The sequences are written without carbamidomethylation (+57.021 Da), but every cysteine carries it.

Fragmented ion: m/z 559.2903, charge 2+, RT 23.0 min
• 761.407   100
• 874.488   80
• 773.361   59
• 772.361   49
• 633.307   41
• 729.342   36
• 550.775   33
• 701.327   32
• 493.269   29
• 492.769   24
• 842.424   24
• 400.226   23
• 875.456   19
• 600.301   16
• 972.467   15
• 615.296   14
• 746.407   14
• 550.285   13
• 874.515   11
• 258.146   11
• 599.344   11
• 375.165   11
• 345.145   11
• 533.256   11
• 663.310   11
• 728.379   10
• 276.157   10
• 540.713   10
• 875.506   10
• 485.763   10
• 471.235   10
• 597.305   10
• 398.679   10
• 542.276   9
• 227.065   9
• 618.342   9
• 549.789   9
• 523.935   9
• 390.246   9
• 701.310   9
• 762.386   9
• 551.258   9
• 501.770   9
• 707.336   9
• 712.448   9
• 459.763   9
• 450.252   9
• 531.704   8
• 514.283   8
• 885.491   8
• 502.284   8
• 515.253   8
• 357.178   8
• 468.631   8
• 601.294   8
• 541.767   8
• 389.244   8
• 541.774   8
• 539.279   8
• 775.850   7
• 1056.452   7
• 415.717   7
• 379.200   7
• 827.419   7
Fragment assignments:
276.157	y(2) +EK
389.244	y(3) +I
633.307	y(5) +DE
761.407	y(6) +K
874.488	y(7) +L
501.770	y(8) 2+ +Q
357.178	b(3) +DQL
600.301	b(5) +KD
729.342	b(6) +E
842.424	b(7) +I
258.146	y(2)-H2O
615.296	y(5)-H2O
492.769	y(8)-H2O 2+
493.269	y(8)-NH3 2+
227.065	b(2)-NH3
550.285	precursor-H2O 2+
550.775	precursor-NH3 2+
Suggested sequence: DQLKDEIEK, 0.99
Modified residues: none
Chemical formula: C47H80N12O19
Theoretical neutral mass: 1116.5663 Da
Precursor error: -0.2 ppm
Explained intensity: 45%
Backbone bonds with an ion: 7 of 8
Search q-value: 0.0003
From protein: Uncharacterized protein (NEF87_004531, A0ABY6HY18)
Precursor neutral mass: 1116.566 Da
Residues whose order the peaks leave open: E8-K9

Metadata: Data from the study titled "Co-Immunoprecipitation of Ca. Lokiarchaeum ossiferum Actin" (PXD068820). The sample was sourced from Candidatus Lokiarchaeum ossiferum. Sample details: material: formaldehyde-crosslinked cell lysate; treatment: anti-Lokiactin antibody pull-down; extract: immunoprecipitation, on-bead digest. Proteolysis: trypsin. Acquisition was done on timsTOF HT.